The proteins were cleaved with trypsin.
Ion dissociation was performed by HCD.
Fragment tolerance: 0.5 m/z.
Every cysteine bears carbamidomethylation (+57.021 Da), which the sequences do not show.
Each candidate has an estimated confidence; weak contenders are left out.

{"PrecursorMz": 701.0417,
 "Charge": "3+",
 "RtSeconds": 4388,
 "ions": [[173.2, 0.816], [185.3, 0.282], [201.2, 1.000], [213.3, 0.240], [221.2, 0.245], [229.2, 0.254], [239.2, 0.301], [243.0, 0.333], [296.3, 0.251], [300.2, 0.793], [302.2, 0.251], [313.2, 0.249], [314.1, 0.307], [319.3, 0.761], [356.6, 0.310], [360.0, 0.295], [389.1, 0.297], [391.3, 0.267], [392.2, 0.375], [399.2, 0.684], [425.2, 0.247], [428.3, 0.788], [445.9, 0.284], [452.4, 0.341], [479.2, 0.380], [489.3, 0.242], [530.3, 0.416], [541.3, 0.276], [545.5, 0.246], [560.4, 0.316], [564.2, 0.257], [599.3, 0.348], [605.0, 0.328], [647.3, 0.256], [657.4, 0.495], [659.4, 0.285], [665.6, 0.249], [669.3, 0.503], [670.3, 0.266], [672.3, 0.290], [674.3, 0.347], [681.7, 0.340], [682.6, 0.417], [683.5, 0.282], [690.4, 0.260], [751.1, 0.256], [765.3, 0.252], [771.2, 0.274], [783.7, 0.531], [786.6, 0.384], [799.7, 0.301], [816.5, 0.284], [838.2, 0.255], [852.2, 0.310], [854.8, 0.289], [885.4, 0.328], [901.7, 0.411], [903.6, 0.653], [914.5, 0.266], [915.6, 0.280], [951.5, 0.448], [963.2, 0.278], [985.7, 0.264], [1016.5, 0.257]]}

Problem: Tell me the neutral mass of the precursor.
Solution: The expression (m/z − 1.00728) × 3 evaluates to 2100.103 Da.

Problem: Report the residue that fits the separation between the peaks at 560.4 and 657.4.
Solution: The peaks are 97.0 apart, matching proline (P) with residue mass 97.1.

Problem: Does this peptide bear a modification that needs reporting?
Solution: Negative.

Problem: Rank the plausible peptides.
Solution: SLVVMATGGTGGHIYPAVATAK
Estimated confidence: 0.99

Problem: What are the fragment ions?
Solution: 173.2: a2; 201.2: b2; 300.2: b3; 302.2: y3-NH3; 319.3: y3; 399.2: b4; 489.3: y5; 530.3: b5; 560.4: y6; 564.2: y11^2; 657.4: y7; 672.3: y21^3 or y14^2; 751.1: y16^2; 786.6: y17^2; 816.5: b9; 852.2: y18^2; 901.7: y19^2; 915.6: y9-H2O; 951.5: y20^2

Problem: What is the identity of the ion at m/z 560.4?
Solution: The identity of the m/z 560.4 peak is y6: the last 6 residues (AVATAK), charge 1+.

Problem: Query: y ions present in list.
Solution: y3, y5, y6, y7, y11, y16, y17, y18, y19 and y20.

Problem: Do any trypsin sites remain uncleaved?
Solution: No site was missed.

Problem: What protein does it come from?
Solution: UDP-N-acetylglucosamine--N-acetylmuramyl-(pentapeptide) pyrophosphoryl-undecaprenol N-acetylglucosamine transferase (murG, Q9RWP0), residues 2 to 23.